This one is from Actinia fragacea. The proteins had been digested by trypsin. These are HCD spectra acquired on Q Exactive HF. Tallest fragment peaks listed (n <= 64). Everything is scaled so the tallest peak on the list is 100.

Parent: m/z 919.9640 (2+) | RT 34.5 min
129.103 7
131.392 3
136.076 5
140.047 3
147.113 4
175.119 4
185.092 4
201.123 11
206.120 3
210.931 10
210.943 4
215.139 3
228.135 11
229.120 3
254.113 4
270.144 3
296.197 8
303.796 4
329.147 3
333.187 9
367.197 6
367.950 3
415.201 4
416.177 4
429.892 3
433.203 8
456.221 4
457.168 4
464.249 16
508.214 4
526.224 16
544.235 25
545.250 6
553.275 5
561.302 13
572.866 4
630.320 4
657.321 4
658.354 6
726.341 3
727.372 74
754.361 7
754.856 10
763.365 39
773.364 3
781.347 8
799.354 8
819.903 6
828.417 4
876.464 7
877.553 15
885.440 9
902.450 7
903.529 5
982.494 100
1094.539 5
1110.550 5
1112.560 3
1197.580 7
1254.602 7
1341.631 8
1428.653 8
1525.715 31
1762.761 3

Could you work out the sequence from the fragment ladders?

The 2+ precursor at m/z 919.9640 corresponds to a neutral mass of 1837.913 Da.

y series (read from the C-terminus; start 19.018, water plus a proton):
y1 175.119: +156.101 = R
y3 333.187: +158.068 = a gap that could be A + S, or G + T
y? 630.320: +297.133 = residues not identified by this step
y? 727.372: +97.052 = P
y? 828.417: +101.045 = T
y? 885.440: +57.023 = G
y? 982.494: +97.054 = P
y? 1110.550: +128.056 = Q
y? 1197.580: +87.030 = S
y? 1254.602: +57.022 = G
y? 1341.631: +87.029 = S
y? 1428.653: +87.022 = S
y? 1525.715: +97.062 = P
The last y ion falls 313.21 short of MH+, which corresponds to residues not identified by this step

For the b series, read from the N-terminus and start from a proton (1.007):
b2 201.123: +200.116 = a gap that could be L/I + S, or T + V
b? 1112.560: +911.437 = residues not identified by this step

Across the two ladders, b 201.123 to the complement of y 1525.715: 113.09 = L/I

Putting the steps together: [200.116]LPSSGSQPGTP[297.133][158.068]R. This is not a full sequence. I and L are not distinguished.

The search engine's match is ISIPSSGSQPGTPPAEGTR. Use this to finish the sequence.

- IS: calculated 200.116, observed 200.116
- PAE: calculated 297.132, observed 297.133
- GT: calculated 158.069, observed 158.068
Calculated mass 1837.917 Da; observed 1837.913 Da.

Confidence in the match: firm
Matched peaks: {"y1": 175.12, "PS internal": 185.09, "b2": 201.12, "b3-H2O": 296.20, "PSSG internal": 329.15, "y3": 333.19, "TPPA internal": 367.20, "PSSGS internal": 416.18, "PSSGSQ internal": 544.24, "y6": 630.32, "y7": 727.37, "y16-H2O 2+": 754.36, "y16-NH3 2+": 754.86, "y16 2+": 763.37, "y17 2+": 819.90, "y8": 828.42, "y9": 885.44, "y10": 982.49, "b12-H2O": 1094.54, "y11": 1110.55, "b12": 1112.56, "y12": 1197.58, "y13": 1254.60, "y14": 1341.63, "y15": 1428.65, "y16": 1525.72}